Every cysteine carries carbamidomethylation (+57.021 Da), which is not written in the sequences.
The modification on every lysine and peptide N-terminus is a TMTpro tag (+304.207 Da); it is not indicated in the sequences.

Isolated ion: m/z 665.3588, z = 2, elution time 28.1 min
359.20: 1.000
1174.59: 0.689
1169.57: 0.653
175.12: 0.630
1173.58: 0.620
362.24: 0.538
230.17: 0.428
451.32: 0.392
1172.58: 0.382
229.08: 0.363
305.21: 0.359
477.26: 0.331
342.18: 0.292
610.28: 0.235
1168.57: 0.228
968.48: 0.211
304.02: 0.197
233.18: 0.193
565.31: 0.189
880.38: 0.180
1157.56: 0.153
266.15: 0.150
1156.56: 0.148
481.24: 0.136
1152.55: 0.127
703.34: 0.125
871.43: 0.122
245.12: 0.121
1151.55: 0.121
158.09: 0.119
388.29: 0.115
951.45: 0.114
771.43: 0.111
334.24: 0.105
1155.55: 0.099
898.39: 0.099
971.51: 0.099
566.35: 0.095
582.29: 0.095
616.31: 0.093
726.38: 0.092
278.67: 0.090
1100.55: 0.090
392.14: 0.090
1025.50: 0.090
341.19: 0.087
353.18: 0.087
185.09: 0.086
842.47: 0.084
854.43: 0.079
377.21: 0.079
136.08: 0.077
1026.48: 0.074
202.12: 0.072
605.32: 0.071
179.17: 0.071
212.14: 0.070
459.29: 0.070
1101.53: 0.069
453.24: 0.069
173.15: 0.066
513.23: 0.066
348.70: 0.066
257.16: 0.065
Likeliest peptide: GPPASGAEPSR
Conf.: very high, 99%
Alternative assignments: none close
Chemical formula: C50[13C]7H93N15[15N]2O19
Theoretical neutral mass: 1328.7009 Da
Precursor error: +1.6 ppm
Share of listed intensity explained: 38%
Bond coverage: 8 of 10
Organism: Rattus norvegicus
Precursor neutral mass: 1328.703 Da
Interpreted peaks: 175.12 [y1]; 359.20 [y3]; 616.31 [y6]; 703.34 [y7]; 871.43 [y9]; 968.48 [y10]; 362.24 [b1]; 459.29 [b2]; 771.43 [b6]; 842.47 [b7]; 971.51 [b8]; 158.09 [y1-NH3]; 245.12 [y2-NH3]; 341.19 [y3-H2O]; 342.18 [y3-NH3]; 951.45 [y10-NH3]; 334.24 [a1]; 266.15 [int. PPA]; 353.18 [int. PPAS]; 481.24 [int. PPASGA]; 513.23 [int. PASGAE]; 305.21 [intact tag]

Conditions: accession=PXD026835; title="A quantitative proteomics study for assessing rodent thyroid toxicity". organism=Rattus norvegicus. Sample details: strain: Wistar (RjHan:WI), male; material: liver; fraction: 2. The protein sample was treated with trypsin for digestion. For these measurements the instrument was Q Exactive HF and fragmentation was done by HCD.